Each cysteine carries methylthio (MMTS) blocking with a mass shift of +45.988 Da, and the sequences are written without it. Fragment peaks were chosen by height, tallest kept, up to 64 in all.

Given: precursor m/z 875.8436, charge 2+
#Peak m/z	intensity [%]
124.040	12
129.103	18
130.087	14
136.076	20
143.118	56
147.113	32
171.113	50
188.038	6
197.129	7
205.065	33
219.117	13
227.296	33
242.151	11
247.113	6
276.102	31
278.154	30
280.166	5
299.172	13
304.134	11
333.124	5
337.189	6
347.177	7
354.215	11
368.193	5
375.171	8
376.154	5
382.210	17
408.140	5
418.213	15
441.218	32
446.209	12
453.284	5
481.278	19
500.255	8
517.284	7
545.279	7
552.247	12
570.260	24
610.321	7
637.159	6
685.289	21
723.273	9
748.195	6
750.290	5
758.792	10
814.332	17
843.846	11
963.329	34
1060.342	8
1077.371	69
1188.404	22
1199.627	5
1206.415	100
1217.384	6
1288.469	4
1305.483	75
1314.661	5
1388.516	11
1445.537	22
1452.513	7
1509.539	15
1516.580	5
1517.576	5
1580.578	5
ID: GLAGM[+15.9949]VENCEDEYMK, 99%
Molecular formula: C70H111N17O27S4; Precursor error: +0.5 ppm; Explained intensity: 85%; Backbone bonds with an ion: 13 of 14; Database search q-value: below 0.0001; Observed mass: 1749.673 Da; Residues whose order the peaks leave open: G1-L2
Explained peaks: 129.103 = y1-H2O; 130.087 = y1-NH3; 136.076 = imm Y; 143.118 = a2; 147.113 = y1; 171.113 = b2; 205.065 = internal-GM[+15.9949]; 219.117 = internal-M[+15.9949]V-CO; 242.151 = b3; 247.113 = internal-M[+15.9949]V; 276.102 = internal-AGM[+15.9949]; 278.154 = y2; 299.172 = b4; 304.134 = internal-GM[+15.9949]V; 375.171 = internal-AGM[+15.9949]V; 376.154 = internal-M[+15.9949]VE; 382.210 = b5-CH4SO; 408.140 = internal-DEY; 418.213 = a5; 441.218 = y3; 446.209 = b5; 481.278 = b6-CH4SO; 517.284 = a6; 545.279 = b6; 552.247 = y4-H2O; 570.260 = y4; 610.321 = b7-CH4SO; 685.289 = y5; 814.332 = y6; 843.846 = prec-CH4SO++; 963.329 = y7; 1060.342 = y8-NH3; 1077.371 = y8; 1188.404 = y9-H2O; 1206.415 = y9; 1305.483 = y10; 1388.516 = y11-CH4SO; 1445.537 = y12-CH4SO; 1452.513 = y11; 1509.539 = y12; 1516.580 = y13-CH4SO; 1517.576 = y13-CH4SO isotope; 1580.578 = y13

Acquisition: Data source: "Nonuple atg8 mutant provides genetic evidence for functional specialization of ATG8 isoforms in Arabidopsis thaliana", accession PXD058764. The sample was prepared from Arabidopsis thaliana. Sample conditions: strain: Col-0; material: seedlings, 7-day-old; extract: streptavidin pull-down of biotinylated proteins, on-bead trypsin digest. Protease used: trypsin. For these measurements the instrument was Orbitrap Exploris 480 and fragmentation was done by HCD.